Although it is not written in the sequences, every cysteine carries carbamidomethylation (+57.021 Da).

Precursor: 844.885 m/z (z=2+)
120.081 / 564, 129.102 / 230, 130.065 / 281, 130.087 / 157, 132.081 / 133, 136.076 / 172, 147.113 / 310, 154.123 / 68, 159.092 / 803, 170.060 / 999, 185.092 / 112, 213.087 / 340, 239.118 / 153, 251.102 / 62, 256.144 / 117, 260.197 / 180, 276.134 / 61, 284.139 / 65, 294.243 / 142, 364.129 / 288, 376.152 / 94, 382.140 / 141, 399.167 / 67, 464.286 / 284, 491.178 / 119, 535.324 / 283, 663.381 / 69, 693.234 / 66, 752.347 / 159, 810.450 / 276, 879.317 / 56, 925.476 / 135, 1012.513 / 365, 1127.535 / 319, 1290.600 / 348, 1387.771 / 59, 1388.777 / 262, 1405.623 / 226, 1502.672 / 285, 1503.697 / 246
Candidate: WPDYDSDFQAGFIK
Assignment confidence: 0.99
Elemental formula: C80H105N17O24
Explained intensity: 67%
Cleavages seen: 12 of 13
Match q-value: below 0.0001
Protein's organism: Mus musculus
Order taken from the database: G11-F12
Labelled peaks: {"imm F": 120.081, "y(1)-H2O": 129.102, "y(1)-NH3": 130.087, "imm Y": 136.076, "y(1)": 147.113, "imm W": 159.092, "int PD-CO": 185.092, "int PD": 213.087, "a(2)": 256.144, "y(2)": 260.197, "int FQ": 276.134, "b(2)": 284.139, "int PDY": 376.152, "b(3)": 399.167, "y(4)": 464.286, "int PDYD": 491.178, "y(5)": 535.324, "y(6)": 663.381, "int PDYDSD": 693.234, "y(7)": 810.450, "b(7)": 879.317, "y(8)": 925.476, "y(9)": 1012.513, "y(10)": 1127.535, "y(11)": 1290.600, "y(12)": 1405.623, "y(13)": 1502.672}

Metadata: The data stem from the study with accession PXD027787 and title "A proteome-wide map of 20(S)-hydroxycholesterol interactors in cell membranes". Derived from Mus musculus. A biotinylated, photoreactive chemoproteomics probe mimicking the osteogenic oxysterol 20(S)-hydroxycholesterol was used to map its protein interactors in membranes of living mouse fibroblasts. Probe pulldowns with competition by 20(S)-hydroxycholesterol and related sterols were quantified by TMT multiplexing or label-free analysis. Biotinylated probe pulldowns from NIH3T3 cell lysates; on-bead reduction, alkylation and trypsin digestion; C18 stage-tip desalting; TMT6/TMT10 labelling or label-free; Orbitrap Eclipse with real-time search and Q Exactive HF. Sample conditions: strain: NIH3T3; material: cell lysate; extract: biotinylated 20(S)-hydroxycholesterol probe pulldown. Digestion: trypsin. Fragmentation | HCD.